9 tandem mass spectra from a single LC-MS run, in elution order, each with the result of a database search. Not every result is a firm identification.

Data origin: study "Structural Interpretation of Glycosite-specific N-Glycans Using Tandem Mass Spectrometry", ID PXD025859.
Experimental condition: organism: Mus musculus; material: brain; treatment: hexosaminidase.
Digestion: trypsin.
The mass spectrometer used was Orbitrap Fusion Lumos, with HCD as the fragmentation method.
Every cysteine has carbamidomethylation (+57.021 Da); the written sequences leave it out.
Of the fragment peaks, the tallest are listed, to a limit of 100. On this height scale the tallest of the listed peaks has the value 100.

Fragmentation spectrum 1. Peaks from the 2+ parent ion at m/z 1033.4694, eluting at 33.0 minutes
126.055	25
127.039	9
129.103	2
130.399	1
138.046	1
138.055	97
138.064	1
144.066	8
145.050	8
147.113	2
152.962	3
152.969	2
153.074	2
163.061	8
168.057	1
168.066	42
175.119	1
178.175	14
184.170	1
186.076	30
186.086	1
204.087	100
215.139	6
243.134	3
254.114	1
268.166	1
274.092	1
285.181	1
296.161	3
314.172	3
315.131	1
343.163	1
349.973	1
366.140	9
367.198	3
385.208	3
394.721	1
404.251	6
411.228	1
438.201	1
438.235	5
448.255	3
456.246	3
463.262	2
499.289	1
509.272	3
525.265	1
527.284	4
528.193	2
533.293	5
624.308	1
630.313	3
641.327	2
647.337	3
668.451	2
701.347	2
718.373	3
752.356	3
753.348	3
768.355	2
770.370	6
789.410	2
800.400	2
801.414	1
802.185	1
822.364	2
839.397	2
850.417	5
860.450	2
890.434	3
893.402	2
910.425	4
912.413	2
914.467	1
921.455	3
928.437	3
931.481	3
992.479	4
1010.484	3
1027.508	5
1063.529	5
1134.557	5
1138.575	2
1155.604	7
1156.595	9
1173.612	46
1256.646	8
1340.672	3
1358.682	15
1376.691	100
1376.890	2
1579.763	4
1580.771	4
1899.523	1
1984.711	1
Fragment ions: 129.10 is y1-18 | 138.06 is HexNAc fragment | 144.07 is HexNAc fragment | 147.11 is y1 | 168.07 is HexNAc-2H2O | 186.08 is HexNAc-H2O | 186.09 is int(AN) | 204.09 is HexNAc | 215.14 is a2 | 243.13 is b2 | 296.16 is b3-18 | 314.17 is b3 | 315.13 is int(ANE) | 366.14 is HexHexNAc | 367.20 is b4-18 | 385.21 is b4 | 404.25 is y4 | 438.24 is b5-18 | 456.25 is b5 | 499.29 is a6 | 509.27 is b6-18 | 527.28 is b6 | 528.19 is Hex2HexNAc | 533.29 is y5 | 630.31 is y6-17 | 641.33 is b7 | 647.34 is y6 | 701.35 is y7-17 | 718.37 is y7 | 752.36 is b8-18 | 753.35 is b8-17 | 770.37 is b8 | 789.41 is y8 | 839.40 is b9-18 | 860.45 is y9 | 910.43 is b10-18 | 914.47 is y10-17 | 928.44 is b10 | 931.48 is y10 | 1010.48 is b11-17 | 1027.51 is b11 | 1173.61 is Y0 | 1376.69 is Y1 | 1579.76 is Y2 | 1580.77 is Y2 iso1
Proposed peptide: ELAAAAN(+892.32)ESAVK
ID confidence: fairly confident, 90%
Other candidates: none
Modifications: an N-glycan of composition HexNAc2Hex3 on N7

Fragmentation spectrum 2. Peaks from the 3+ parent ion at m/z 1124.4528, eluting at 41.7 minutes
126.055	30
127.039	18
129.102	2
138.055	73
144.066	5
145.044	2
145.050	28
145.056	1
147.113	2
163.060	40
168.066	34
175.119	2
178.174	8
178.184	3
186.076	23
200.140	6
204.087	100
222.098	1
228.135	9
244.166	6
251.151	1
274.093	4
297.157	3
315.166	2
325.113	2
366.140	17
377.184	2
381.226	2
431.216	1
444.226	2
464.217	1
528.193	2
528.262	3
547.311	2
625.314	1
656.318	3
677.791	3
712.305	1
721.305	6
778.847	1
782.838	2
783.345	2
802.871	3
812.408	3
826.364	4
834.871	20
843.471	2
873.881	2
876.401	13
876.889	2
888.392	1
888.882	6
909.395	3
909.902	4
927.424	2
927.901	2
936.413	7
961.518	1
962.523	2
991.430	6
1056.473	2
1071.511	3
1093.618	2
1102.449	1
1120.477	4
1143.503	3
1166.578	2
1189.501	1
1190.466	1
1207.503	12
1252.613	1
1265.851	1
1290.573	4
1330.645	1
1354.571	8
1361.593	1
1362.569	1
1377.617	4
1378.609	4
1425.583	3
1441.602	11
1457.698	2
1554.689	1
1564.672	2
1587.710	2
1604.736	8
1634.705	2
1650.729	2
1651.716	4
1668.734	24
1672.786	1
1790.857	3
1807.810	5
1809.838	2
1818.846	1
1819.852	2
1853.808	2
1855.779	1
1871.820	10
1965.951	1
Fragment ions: 129.10 is y1-18 | 138.06 is HexNAc fragment | 144.07 is HexNAc fragment | 147.11 is y1 | 168.07 is HexNAc-2H2O | 186.08 is HexNAc-H2O | 200.14 is a2 | 204.09 is HexNAc | 228.14 is b2 | 244.17 is y2 | 297.16 is b3-18 | 315.17 is b3 | 366.14 is HexHexNAc | 381.23 is y3 | 444.23 is b4-18 | 528.19 is Hex2HexNAc | 528.26 is y4 | 656.32 is y5 | 677.79 is y11^2+ | 712.31 is y12-18^2+ | 721.31 is y12^2+ | 812.41 is y7-64 | 834.87 is Y0^2+ | 876.40 is y7 | 936.41 is Y1^2+ | 991.43 is y8 | 1056.47 is y9-64 | 1102.45 is y9-18 | 1120.48 is y9 | 1143.50 is y10-64 | 1189.50 is y10-18 | 1190.47 is y10-17 | 1207.50 is y10 | 1290.57 is y11-64 | 1354.57 is y11 | 1425.58 is b12 | 1441.60 is y12 | 1554.69 is y13 | 1668.73 is Y0 | 1871.82 is Y1
Proposed peptide: NLSFSEDGYQM(+15.99)HPK with an N-glycan of about 1703 Da, composition not settled
ID confidence: fairly confident, 90%
Other candidates: none

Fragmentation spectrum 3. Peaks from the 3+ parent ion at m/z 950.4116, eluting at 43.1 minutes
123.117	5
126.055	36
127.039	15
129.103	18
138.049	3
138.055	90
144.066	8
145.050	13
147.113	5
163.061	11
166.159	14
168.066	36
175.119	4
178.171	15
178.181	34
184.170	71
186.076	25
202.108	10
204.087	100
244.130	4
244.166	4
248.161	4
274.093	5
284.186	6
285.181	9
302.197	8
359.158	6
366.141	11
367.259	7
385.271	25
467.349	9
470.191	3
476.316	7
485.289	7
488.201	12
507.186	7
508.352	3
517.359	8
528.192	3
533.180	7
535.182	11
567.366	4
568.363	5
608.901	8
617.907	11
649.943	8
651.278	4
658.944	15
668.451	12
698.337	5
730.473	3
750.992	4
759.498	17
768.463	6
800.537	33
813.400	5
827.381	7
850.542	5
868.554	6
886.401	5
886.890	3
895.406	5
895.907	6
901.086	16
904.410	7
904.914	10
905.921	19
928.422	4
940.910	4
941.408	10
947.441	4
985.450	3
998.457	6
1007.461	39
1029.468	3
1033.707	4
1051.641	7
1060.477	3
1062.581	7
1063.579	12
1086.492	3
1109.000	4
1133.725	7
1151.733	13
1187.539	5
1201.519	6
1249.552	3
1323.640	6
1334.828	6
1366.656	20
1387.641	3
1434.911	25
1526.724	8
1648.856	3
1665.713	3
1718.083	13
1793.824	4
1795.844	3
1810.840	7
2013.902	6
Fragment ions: 129.10 is y1-18 | 138.06 is HexNAc fragment | 144.07 is HexNAc fragment | 147.11 is y1 | 168.07 is HexNAc-2H2O | 186.08 is HexNAc-H2O | 204.09 is HexNAc | 244.13 is b2 | 248.16 is y2 | 359.16 is b3 | 366.14 is HexHexNAc | 470.19 is b4-18 | 488.20 is b4 | 528.19 is Hex2HexNAc | 698.34 is b6 | 827.38 is b7 | 905.92 is Y0^2+ | 928.42 is b8 | 1007.46 is Y1^2+ | 1029.47 is b9 | 1086.49 is b10 | 1109.00 is Y2^2+ | 1201.52 is b11 | 1323.64 is y12 | 1665.71 is y15-17 | 1810.84 is Y0 | 2013.90 is Y1
Proposed peptide: KDDEPLETTGDFNTTK with an N-glycan of about 1038 Da, composition not settled
ID confidence: fairly confident, 90%
Other candidates: none

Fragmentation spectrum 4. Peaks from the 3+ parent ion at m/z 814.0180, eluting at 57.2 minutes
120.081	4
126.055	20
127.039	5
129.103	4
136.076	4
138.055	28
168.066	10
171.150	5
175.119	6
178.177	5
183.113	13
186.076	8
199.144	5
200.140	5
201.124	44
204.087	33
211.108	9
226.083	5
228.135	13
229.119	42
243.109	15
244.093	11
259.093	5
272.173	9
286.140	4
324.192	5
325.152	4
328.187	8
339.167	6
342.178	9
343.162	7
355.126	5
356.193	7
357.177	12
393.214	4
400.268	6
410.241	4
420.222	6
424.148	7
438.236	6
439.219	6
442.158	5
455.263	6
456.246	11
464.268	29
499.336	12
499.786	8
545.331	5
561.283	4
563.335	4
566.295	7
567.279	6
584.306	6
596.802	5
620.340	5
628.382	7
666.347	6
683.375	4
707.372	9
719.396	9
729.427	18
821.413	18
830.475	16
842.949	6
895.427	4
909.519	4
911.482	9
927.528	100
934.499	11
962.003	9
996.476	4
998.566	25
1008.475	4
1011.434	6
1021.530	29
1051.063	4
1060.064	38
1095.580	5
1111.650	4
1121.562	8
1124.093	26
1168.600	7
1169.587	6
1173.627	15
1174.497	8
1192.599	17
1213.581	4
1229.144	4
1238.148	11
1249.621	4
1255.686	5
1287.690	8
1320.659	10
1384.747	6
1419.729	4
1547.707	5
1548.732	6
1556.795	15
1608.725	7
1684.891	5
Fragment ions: nothing assigned
Proposed peptide: none found

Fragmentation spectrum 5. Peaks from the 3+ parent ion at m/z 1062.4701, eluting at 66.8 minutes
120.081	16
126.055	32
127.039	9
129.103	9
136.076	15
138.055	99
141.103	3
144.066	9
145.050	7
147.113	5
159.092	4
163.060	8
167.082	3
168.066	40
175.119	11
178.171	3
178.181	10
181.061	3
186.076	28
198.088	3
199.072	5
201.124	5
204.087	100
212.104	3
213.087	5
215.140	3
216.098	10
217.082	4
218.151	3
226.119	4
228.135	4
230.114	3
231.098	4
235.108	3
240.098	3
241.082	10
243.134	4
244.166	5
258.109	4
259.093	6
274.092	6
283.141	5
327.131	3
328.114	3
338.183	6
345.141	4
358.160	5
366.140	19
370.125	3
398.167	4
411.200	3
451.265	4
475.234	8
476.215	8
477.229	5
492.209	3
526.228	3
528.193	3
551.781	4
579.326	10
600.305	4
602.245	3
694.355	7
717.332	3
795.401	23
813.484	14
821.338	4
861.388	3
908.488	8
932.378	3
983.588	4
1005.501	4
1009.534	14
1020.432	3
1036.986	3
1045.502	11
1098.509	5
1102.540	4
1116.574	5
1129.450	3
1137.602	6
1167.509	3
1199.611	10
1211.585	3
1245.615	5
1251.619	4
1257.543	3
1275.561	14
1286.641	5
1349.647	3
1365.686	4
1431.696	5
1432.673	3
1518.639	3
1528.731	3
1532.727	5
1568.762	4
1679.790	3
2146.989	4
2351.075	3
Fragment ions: nothing assigned
Proposed peptide: no reliable match

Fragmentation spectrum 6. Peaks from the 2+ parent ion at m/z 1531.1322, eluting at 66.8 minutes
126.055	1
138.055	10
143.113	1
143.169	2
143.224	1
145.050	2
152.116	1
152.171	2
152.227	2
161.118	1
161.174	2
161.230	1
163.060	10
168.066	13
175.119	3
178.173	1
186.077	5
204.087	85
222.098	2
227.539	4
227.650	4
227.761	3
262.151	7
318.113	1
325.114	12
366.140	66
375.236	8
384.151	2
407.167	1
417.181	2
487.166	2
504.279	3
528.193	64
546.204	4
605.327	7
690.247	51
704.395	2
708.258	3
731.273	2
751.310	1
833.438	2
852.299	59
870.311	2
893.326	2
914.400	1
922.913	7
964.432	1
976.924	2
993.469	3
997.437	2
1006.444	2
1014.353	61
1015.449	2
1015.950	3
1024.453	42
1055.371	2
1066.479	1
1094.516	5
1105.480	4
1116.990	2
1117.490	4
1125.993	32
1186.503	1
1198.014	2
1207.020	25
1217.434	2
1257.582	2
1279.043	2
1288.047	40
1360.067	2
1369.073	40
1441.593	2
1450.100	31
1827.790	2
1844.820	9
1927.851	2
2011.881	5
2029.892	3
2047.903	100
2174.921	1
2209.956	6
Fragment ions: 138.06 is HexNAc fragment | 168.07 is HexNAc-2H2O | 175.12 is y1 | 186.08 is HexNAc-H2O | 204.09 is HexNAc | 262.15 is y2 | 318.11 is b3 | 366.14 is HexHexNAc | 375.24 is y3 | 417.18 is b4 | 504.28 is y4 | 528.19 is Hex2HexNAc | 605.33 is y5 | 704.40 is y6 | 751.31 is b7 | 833.44 is y7 | 922.91 is Y0^2+ | 993.47 is y8 | 1024.45 is Y1^2+ | 1094.52 is y9 | 1125.99 is Y2^2+ | 1207.02 is Y3^2+ | 1257.58 is y10 | 1288.05 is Y4^2+ | 1369.07 is Y5^2+ | 1844.82 is Y0 | 2047.90 is Y1
Proposed peptide: DAMVGN(+1216.42)YTCEVTELSR
ID confidence: fairly confident, 90%
Other candidates: none
Modifications: an N-glycan of composition HexNAc2Hex5 on N6

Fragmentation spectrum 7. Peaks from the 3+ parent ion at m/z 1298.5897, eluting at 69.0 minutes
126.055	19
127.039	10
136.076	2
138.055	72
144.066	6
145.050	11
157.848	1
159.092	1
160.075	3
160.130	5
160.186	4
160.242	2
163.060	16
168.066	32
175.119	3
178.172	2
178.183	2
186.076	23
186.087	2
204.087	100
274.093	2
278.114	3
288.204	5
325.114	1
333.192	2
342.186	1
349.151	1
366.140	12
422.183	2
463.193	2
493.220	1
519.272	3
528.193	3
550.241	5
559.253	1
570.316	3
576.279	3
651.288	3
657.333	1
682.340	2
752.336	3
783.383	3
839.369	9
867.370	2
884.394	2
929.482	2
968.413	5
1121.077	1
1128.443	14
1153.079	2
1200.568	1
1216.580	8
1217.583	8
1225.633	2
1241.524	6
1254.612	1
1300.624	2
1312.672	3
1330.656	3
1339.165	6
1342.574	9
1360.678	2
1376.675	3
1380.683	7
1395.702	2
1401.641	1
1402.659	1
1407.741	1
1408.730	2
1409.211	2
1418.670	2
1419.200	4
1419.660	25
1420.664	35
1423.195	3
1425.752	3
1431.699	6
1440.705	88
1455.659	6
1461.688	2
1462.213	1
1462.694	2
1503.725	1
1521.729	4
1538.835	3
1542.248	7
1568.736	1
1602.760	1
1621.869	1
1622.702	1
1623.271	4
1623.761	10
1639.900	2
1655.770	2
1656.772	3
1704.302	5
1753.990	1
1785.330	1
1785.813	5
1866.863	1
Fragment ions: 138.06 is HexNAc fragment | 144.07 is HexNAc fragment | 159.09 is W immonium | 168.07 is HexNAc-2H2O | 175.12 is y1 | 186.08 is HexNAc-H2O | 204.09 is HexNAc | 366.14 is HexHexNAc | 422.18 is y3 | 493.22 is y4 | 528.19 is Hex2HexNAc | 550.24 is y5 | 570.32 is b4 | 651.29 is y6 | 752.34 is y7 | 839.37 is y8 | 968.41 is y9 | 1128.44 is y10 | 1241.52 is y11 | 1339.17 is Y0^2+ | 1342.57 is y12 | 1440.71 is Y1^2+ | 1455.66 is y13 | 1542.25 is Y2^2+ | 1568.74 is y14 | 1623.27 is Y3^2+ | 1623.76 is Y3^2+ iso1 | 1655.77 is y15 | 1656.77 is y15 iso1 | 1704.30 is Y4^2+ | 1785.33 is Y5^2+
Proposed peptide: WLNRPQN(+1216.42)ISILTLCESTTGACSR
ID confidence: fairly confident, 90%
Other candidates: none
Modifications: an N-glycan of composition HexNAc2Hex5 on N7

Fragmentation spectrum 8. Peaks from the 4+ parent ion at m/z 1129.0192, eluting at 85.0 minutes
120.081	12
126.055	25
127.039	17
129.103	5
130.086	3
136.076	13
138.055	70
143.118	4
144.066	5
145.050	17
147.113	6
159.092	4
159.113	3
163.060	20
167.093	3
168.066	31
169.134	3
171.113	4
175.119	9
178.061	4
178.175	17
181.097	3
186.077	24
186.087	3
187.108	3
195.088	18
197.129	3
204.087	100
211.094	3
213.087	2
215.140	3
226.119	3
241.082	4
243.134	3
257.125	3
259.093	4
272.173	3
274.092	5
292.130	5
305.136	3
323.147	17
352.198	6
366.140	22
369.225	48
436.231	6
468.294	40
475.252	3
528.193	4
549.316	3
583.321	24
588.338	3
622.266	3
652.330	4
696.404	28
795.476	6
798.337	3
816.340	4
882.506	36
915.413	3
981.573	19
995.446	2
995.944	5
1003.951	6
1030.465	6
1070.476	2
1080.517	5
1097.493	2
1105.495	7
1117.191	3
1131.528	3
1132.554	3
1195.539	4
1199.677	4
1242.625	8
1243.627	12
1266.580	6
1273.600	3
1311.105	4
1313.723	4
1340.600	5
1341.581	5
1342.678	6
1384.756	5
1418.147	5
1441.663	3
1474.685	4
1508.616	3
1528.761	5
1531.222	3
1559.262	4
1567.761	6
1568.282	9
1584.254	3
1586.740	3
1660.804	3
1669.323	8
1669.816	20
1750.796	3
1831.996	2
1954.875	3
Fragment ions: 120.08 is F immonium | 136.08 is Y immonium | 138.06 is HexNAc fragment | 143.12 is a2 | 144.07 is HexNAc fragment | 159.11 is int(VS-28) | 167.09 is int(HG-28) | 168.07 is HexNAc-2H2O | 169.13 is int(VP-28) | 171.11 is b2 | 175.12 is y1 | 186.08 is HexNAc-H2O | 186.09 is int(AN) | 187.11 is int(VS) | 195.09 is int(HG) | 197.13 is int(VP) | 204.09 is HexNAc | 257.13 is int(ANA) | 272.17 is y2 | 292.13 is int(YQ) | 352.20 is y3-17 | 366.14 is HexHexNAc | 369.23 is y3 | 468.29 is y4 | 528.19 is Hex2HexNAc | 583.32 is y5 | 622.27 is b5 | 696.40 is y6 | 795.48 is y7 | 882.51 is y8 | 981.57 is y9 | 995.45 is b18-17^2+ | 995.94 is b18-17^2+ iso1 | 1003.95 is b18^2+ | 1199.68 is y11 | 1313.72 is y12 | 1384.76 is y13 | 1567.76 is Y0^2+ | 1669.32 is Y1^2+ | 1669.82 is Y1^2+ iso1 | 1750.80 is b15
Proposed peptide: AVYQCNTSNEHGYLLANAFVSVLDVPPR, glycosylated (about 1379 Da of glycan, composition uncertain)
ID confidence: fairly confident, 90%
Other candidates: none

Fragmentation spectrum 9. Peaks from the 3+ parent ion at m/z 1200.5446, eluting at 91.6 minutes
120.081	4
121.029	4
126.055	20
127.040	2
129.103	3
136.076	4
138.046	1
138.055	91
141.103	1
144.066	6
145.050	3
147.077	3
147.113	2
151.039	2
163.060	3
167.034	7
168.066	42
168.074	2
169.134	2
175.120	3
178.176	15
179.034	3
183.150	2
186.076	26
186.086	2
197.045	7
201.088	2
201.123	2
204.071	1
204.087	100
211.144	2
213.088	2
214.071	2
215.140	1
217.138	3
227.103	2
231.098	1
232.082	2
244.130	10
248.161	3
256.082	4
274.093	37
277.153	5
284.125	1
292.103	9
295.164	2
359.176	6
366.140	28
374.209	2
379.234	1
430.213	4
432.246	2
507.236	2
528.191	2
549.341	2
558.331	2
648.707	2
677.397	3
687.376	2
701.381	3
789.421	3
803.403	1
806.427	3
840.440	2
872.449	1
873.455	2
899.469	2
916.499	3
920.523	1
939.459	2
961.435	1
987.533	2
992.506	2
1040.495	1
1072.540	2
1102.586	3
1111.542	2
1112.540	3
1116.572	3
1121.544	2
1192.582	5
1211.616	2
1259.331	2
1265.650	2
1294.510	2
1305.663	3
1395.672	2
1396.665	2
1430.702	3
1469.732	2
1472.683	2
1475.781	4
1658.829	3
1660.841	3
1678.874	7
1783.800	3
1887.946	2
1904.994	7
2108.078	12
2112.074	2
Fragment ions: 129.10 is y1-18 | 136.08 is Y immonium | 138.06 is HexNAc fragment | 144.07 is HexNAc fragment | 147.11 is y1 | 168.07 is HexNAc-2H2O | 183.15 is int(PL-28) | 186.08 is HexNAc-H2O | 186.09 is int(NA) | 201.09 is int(AE) | 204.09 is HexNAc | 211.14 is int(PL) | 215.14 is int(IT) | 217.14 is a2 | 248.16 is y2 | 274.09 is NeuAc-H2O | 277.15 is int(LY) | 292.10 is NeuAc | 359.18 is b3 | 366.14 is HexHexNAc | 374.21 is int(PLY) | 430.21 is b4 | 528.19 is Hex2HexNAc | 558.33 is int(PLYLA) | 789.42 is y6 | 803.40 is b7 | 899.47 is b8-17 | 916.50 is b8 | 987.53 is b9 | 1102.59 is y9 | 1116.57 is b10 | 1265.65 is y10 | 1430.70 is b12 | 1475.78 is y12 | 1660.84 is y14 | 1904.99 is Y0 | 2108.08 is Y1
Proposed peptide: LMNAPLYLAEWQNITK plus an N-glycan near 1695 Da; its composition is open
ID confidence: fairly confident, 90%
Other candidates: none